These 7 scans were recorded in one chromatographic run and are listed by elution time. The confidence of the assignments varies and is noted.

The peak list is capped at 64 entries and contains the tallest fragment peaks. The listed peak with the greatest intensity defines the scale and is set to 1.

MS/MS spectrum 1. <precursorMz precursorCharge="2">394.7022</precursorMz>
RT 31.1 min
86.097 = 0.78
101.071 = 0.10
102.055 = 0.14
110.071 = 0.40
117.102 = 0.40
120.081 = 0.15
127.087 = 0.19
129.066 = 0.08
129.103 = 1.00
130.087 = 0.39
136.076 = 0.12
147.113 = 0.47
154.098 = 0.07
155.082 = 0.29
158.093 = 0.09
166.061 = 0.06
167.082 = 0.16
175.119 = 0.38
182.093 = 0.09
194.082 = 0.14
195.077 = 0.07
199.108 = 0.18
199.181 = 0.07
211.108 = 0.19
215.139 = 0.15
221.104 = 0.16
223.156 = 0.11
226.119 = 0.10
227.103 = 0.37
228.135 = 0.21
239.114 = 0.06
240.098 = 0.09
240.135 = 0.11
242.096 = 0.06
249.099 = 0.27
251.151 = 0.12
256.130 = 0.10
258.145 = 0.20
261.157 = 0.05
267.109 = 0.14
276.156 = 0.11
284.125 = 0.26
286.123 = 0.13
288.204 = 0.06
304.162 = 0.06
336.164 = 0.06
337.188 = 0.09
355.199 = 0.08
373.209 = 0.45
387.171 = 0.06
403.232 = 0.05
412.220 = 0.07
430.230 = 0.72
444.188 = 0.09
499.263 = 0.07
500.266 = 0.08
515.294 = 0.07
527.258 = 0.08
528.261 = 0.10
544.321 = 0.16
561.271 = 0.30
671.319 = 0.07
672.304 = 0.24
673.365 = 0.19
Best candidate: VQMGPEK
How sure: 0.99
Other contenders: none in contention
PTMs: none | Backbone bonds with an ion: 5 of 6 | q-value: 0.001 | Stretches of unproven order: V1-Q2
Peak identities: 101.07 is imm Q, 102.06 is imm E, 129.10 is y1-H2O, 130.09 is y1-NH3, 147.11 is y1, 211.11 is b2-NH3, 228.14 is b2, 258.15 is y2-H2O, 276.16 is y2, 284.13 is internal GPE, 286.12 is internal MGP, 336.16 is y6-H2O^2, 355.20 is y3-H2O, 373.21 is y3, 412.22 is y4-H2O, 430.23 is y4, 561.27 is y5, 671.32 is y6-H2O, 672.30 is y6-NH3

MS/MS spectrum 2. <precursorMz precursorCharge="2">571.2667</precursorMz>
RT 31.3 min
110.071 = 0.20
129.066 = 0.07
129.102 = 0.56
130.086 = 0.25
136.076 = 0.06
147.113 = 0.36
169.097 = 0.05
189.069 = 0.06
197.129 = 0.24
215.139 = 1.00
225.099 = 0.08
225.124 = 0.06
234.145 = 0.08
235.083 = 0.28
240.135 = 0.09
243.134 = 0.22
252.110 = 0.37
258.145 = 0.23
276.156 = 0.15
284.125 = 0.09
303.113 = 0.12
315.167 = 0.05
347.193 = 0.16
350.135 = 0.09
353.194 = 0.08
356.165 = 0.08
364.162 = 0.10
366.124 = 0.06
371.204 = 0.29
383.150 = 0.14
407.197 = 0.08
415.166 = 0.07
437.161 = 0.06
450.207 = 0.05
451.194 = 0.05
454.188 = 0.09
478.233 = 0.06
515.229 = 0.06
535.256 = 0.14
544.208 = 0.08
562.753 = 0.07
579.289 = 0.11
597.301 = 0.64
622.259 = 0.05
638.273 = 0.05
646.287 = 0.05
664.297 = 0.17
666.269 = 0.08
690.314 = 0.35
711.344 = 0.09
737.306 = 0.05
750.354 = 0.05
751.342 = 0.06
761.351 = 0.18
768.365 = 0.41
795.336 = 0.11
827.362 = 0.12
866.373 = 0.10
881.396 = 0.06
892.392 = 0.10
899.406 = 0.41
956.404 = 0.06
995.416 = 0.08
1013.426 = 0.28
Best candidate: KGEYEGMAEK
How sure: 0.99
Other contenders: none in contention
PTMs: none | Backbone bonds with an ion: 9 of 9 | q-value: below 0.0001 | Stretches of unproven order: none
Peak identities: 129.10 is y1-H2O, 130.09 is y1-NH3, 136.08 is imm Y, 147.11 is y1, 169.10 is b2-NH3, 258.15 is y2-H2O, 276.16 is y2, 315.17 is b3, 347.19 is y3, 350.14 is internal GEY, 478.23 is b4, 535.26 is y5, 562.75 is parent-NH3^2, 646.29 is b6-H2O, 664.30 is b6, 795.34 is b7, 827.36 is y7, 866.37 is b8, 956.40 is y8, 995.42 is b9, 1013.43 is y9
Looks chimeric with: NHMAPGEMEK, charge 2, m/z 572.25; its peaks: 252.11 is b2, 383.15 is b3, 407.20 is y3, 454.19 is b4, 690.31 is y6, 737.31 is b7, 761.35 is y7, 892.39 is y8

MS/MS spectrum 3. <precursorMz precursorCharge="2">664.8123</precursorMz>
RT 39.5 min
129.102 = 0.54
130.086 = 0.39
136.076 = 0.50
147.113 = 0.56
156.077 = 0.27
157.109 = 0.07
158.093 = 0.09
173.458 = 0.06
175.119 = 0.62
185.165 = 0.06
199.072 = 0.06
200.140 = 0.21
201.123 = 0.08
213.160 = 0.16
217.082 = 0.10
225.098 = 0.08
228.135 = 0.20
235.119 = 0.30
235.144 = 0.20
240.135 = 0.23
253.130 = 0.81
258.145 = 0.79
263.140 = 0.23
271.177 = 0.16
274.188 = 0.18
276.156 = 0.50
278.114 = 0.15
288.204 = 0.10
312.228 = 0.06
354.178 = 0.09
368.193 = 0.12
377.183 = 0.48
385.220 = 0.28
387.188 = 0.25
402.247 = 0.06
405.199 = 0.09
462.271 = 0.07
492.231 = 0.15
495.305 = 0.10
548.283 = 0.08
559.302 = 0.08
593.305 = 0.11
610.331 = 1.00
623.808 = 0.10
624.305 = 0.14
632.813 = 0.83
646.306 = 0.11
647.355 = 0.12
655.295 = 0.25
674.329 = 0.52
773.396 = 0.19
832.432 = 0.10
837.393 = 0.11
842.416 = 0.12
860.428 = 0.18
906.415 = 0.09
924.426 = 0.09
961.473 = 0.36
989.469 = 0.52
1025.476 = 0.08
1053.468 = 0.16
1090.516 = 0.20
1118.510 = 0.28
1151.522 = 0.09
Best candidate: RM[Oxidation]AALDYSEEK
How sure: 0.99
Other contenders: none in contention
PTMs: oxidation on M2 | Backbone bonds with an ion: 7 of 10 | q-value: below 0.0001 | Stretches of unproven order: R1-M2, A3-L5
Peak identities: 129.10 is y1-H2O, 130.09 is y1-NH3, 136.08 is imm Y, 147.11 is y1, 258.15 is y2-H2O, 276.16 is y2, 387.19 is y3-H2O, 405.20 is y3, 492.23 is y4, 495.31 is b5-CH4SO, 559.30 is b5, 610.33 is b6-CH4SO, 632.81 is parent-CH4SO^2, 655.30 is y5, 674.33 is b6, 773.40 is b7-CH4SO, 837.39 is b7, 860.43 is b8-CH4SO, 906.42 is b8-H2O, 924.43 is b8, 989.47 is b9-CH4SO, 1025.48 is y9, 1053.47 is b9, 1118.51 is b10-CH4SO

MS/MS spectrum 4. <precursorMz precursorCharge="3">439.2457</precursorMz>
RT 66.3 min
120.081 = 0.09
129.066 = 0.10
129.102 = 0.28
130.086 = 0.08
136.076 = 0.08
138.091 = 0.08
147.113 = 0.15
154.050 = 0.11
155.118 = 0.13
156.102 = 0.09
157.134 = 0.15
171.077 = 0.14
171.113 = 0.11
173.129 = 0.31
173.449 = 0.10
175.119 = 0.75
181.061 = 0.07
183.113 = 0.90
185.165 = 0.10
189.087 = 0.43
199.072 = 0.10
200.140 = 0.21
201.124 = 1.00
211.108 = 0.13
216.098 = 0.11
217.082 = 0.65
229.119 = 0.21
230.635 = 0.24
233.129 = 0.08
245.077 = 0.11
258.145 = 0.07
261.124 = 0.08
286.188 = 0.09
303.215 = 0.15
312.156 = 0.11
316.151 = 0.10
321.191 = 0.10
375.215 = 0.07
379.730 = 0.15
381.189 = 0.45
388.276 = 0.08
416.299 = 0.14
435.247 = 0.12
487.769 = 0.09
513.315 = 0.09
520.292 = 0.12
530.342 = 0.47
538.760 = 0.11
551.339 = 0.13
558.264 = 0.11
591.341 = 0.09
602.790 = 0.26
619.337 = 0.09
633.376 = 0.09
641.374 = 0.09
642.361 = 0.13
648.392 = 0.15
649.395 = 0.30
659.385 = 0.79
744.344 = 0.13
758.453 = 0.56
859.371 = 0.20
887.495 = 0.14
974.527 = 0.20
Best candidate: EVLSEVENLKR
How sure: 0.99
Other contenders: none in contention
PTMs: none | Backbone bonds with an ion: 9 of 10 | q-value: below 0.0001 | Stretches of unproven order: E1-V2
Peak identities: 175.12 is y1, 189.09 is internal SE-CO, 199.07 is internal SE-H2O, 200.14 is y3-NH3^2, 201.12 is a2, 211.11 is b2-H2O, 217.08 is internal SE, 229.12 is b2, 286.19 is y2-NH3, 303.22 is y2, 316.15 is internal SEV, 321.19 is y5-H2O^2, 379.73 is y6^2, 416.30 is y3, 435.25 is y7-H2O^2, 487.77 is y8^2, 513.32 is y4-NH3, 530.34 is y4, 641.37 is y5-H2O, 642.36 is y5-NH3, 659.39 is y5, 758.45 is y6, 887.50 is y7, 974.53 is y8

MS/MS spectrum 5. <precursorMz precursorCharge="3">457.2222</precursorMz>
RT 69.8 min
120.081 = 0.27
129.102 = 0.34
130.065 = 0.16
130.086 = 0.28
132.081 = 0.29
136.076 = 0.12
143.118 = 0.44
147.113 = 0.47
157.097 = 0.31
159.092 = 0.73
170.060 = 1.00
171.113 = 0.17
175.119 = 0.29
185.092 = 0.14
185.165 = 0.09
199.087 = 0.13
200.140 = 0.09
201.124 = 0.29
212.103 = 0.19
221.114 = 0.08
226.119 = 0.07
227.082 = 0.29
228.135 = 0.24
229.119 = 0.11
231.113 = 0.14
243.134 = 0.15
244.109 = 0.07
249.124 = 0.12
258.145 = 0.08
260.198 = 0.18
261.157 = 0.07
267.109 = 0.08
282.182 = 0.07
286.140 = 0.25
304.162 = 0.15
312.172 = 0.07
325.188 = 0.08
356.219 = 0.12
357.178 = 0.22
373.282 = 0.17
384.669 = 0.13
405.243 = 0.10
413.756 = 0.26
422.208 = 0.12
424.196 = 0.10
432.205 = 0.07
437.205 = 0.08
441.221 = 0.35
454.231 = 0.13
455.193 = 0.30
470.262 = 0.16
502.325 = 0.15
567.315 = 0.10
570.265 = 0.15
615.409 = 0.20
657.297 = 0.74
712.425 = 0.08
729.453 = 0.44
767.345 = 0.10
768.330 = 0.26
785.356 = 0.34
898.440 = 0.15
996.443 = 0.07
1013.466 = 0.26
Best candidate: WGIDLQSEHER
How sure: 0.99
Other contenders: none in contention
PTMs: none | Backbone bonds with an ion: 9 of 10 | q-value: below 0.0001 | Stretches of unproven order: W1-G2
Peak identities: 159.09 is imm W, 175.12 is y1, 221.11 is y3^2, 244.11 is b2, 286.14 is internal GID, 304.16 is y2, 357.18 is internal DLQ, 384.67 is y6-NH3^2, 424.20 is y3-NH3, 441.22 is y3, 470.26 is internal IDLQ, 570.27 is y4, 657.30 is y5, 767.35 is y6-H2O, 768.33 is y6-NH3, 785.36 is y6, 898.44 is y7, 996.44 is y8-NH3, 1013.47 is y8

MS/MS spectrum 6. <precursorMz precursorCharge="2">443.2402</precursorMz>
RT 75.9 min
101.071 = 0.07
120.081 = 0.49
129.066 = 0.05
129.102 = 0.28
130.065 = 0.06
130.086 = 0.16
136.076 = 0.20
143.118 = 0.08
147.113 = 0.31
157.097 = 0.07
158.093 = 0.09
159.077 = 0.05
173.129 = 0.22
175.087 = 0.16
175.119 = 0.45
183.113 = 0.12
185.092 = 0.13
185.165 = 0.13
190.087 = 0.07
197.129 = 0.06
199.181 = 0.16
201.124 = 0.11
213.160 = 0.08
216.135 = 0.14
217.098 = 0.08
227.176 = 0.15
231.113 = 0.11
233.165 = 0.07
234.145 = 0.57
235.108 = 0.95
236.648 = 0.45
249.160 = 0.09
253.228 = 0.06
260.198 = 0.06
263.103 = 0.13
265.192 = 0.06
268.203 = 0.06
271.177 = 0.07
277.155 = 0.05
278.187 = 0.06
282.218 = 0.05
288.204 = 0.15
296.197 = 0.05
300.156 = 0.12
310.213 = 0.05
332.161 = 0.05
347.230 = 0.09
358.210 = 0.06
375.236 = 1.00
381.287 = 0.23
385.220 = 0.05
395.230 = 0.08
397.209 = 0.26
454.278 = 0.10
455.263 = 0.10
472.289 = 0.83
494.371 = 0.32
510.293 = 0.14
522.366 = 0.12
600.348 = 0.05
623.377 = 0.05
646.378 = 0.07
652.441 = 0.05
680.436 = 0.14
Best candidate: DFILYSK
How sure: 0.98
Other contenders: none in contention
PTMs: none | Backbone bonds with an ion: 5 of 6 | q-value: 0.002 | Stretches of unproven order: D1-F2
Peak identities: 120.08 is imm F, 129.10 is y1-H2O, 130.09 is y1-NH3, 136.08 is imm Y, 147.11 is y1, 216.14 is y2-H2O, 234.15 is y2, 235.11 is a2, 263.10 is b2, 397.21 is y3, 510.29 is y4, 623.38 is y5

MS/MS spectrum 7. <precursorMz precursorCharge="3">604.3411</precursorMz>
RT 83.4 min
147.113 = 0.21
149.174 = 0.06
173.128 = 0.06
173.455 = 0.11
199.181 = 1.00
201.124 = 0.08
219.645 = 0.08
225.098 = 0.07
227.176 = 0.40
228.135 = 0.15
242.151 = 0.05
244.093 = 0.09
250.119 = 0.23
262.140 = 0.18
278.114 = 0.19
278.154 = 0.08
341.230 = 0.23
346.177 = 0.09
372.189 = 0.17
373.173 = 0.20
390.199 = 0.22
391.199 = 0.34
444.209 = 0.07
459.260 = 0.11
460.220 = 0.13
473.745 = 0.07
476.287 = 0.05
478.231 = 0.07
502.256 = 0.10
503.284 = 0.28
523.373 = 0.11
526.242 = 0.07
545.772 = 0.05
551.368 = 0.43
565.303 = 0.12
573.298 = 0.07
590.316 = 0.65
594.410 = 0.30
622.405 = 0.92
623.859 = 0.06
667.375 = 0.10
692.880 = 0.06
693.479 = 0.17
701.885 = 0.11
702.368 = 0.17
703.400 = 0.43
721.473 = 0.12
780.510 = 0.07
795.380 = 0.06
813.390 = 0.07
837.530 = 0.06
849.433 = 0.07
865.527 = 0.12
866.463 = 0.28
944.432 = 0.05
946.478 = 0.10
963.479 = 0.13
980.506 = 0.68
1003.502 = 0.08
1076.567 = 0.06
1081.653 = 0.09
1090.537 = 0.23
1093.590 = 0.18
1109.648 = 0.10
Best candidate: RALPLAVSGPFHSSLMK
How sure: 0.70
Other contenders: RAIPLAVSGPFHSSLMK, 0.25
Mass alone cannot separate the I and L versions.
Peak identities (top candidate): 147.11 is y1, 219.65 is b4^2, 278.15 is y2, 341.23 is b3, 473.75 is y8^2, 502.26 is y9^2, 523.37 is a5, 545.77 is y10^2, 551.37 is b5, 565.30 is y5, 594.41 is a6, 622.41 is b6, 623.86 is b12^2, 667.38 is b13^2, 693.48 is a7, 701.89 is b14-H2O^2, 702.37 is y6, 721.47 is b7, 837.53 is a9, 849.43 is y7, 865.53 is b9, 946.48 is y8, 1003.50 is y9, 1081.65 is a11, 1090.54 is y10, 1109.65 is b11
Looks chimeric with: ILNYLSLQDK, charge 2, m/z 603.84; its peaks: 227.18 is b2, 262.14 is y2, 390.20 is y3, 503.28 is y4, 590.32 is y5, 703.40 is y6, 866.46 is y7, 980.51 is y8, 1093.59 is y9

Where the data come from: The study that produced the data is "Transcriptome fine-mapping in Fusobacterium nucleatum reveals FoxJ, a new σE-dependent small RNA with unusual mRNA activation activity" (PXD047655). Organism of origin: Fusobacterium nucleatum subsp. nucleatum ATCC 23726. Experimental condition: strain: ATCC 23726; material: cells; genome: NZ_CP028109.1. Cleavage enzyme: trypsin. The instrument in this experiment was Orbitrap Fusion; ions were fragmented by HCD.